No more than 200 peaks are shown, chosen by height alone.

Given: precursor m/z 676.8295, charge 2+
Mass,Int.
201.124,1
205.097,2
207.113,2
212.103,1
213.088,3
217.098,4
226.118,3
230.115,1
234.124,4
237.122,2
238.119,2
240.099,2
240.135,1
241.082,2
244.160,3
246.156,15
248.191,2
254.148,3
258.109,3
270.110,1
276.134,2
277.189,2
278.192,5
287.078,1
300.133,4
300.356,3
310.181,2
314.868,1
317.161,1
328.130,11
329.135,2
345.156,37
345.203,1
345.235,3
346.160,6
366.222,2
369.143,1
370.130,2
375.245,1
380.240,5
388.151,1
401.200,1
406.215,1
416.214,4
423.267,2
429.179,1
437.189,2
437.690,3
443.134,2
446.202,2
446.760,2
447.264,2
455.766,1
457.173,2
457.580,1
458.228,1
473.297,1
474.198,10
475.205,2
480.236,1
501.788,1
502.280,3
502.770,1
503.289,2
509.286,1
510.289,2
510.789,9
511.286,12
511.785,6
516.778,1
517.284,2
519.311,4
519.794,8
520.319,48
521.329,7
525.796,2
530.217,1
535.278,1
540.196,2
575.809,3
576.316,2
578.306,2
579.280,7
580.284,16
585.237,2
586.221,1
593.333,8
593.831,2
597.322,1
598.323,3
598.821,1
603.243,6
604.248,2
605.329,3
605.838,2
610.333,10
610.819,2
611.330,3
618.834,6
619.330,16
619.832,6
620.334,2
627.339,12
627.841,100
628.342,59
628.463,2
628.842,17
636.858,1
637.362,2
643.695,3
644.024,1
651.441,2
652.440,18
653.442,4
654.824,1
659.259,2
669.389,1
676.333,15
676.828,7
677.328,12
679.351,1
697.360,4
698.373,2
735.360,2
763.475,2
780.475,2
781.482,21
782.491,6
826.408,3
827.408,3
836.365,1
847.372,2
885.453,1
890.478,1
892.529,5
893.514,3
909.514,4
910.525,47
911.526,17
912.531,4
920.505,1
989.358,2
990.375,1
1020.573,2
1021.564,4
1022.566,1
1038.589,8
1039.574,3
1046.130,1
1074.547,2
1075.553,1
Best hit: S(+79.97)FQEEK(+4.03)PLER(+6.02) (99%)
PTMs: phosphorylation on S1, a SILAC label on K6 and a heavy SILAC label on R10 | Formula: C49[13C]6H84[2H]4N15O22P | Theoretical neutral mass: 1351.6418 Da | Precursor mass error: +1.9 ppm | Explained intensity: 61% | Backbone bonds with an ion: 8 of 9 | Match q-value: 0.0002 | Organism: Homo sapiens
Peaks accounted for: {"310.181": "y2", "423.267": "y3", "520.319": "y4", "652.440": "y5", "781.482": "y6", "910.525": "y7", "455.766": "y7 2+", "1038.589": "y8", "519.794": "y8 2+", "593.333": "y9 2+", "443.134": "b3", "503.289": "y4-NH3", "763.475": "y6-H2O", "446.760": "y7-H2O 2+", "1020.573": "y8-H2O", "1021.564": "y8-NH3", "510.789": "y8-H2O 2+", "511.286": "y8-NH3 2+", "217.098": "b2-H3PO4", "345.156": "b3-H3PO4", "474.198": "b4-H3PO4", "603.243": "b5-H3PO4", "735.360": "b6-H3PO4", "1074.547": "b9-H3PO4", "287.078": "a2", "627.841": "precursor-H3PO4 2+", "676.828": "precursor 2+", "230.115": "QE-CO internal", "240.099": "QE-H2O internal", "258.109": "QE internal", "276.134": "FQ internal", "346.160": "b3-H3PO4 isotope", "447.264": "y7-H2O 2+ isotope", "475.205": "b4-H3PO4 isotope", "511.785": "y8-NH3 2+ isotope", "593.831": "y9 2+ isotope", "604.248": "b5-H3PO4 isotope", "628.342": "precursor-H3PO4 2+ isotope", "628.842": "precursor-H3PO4 2+ 2nd isotope", "653.442": "y5 isotope", "782.491": "y6 isotope", "911.526": "y7 isotope", "912.531": "y7 2nd isotope", "1022.566": "y8-NH3 isotope", "1075.553": "b9-H3PO4 isotope"}

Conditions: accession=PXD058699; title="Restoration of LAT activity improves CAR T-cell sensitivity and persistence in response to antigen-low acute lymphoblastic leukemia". The sample derives from Homo sapiens. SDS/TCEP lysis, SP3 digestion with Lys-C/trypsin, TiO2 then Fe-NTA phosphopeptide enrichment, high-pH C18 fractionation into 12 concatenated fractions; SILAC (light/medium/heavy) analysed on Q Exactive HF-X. Conditions of this sample: strain: Jurkat (CD22BBz CAR clone) co-incubated with NALM6; material: cells; time: 15 min co-incubation; extract: phosphopeptides (TiO2 and Fe-NTA enrichment); fraction: high pH fraction 6. enzyme=trypsin. Acquired on Q Exactive HF-X with HCD.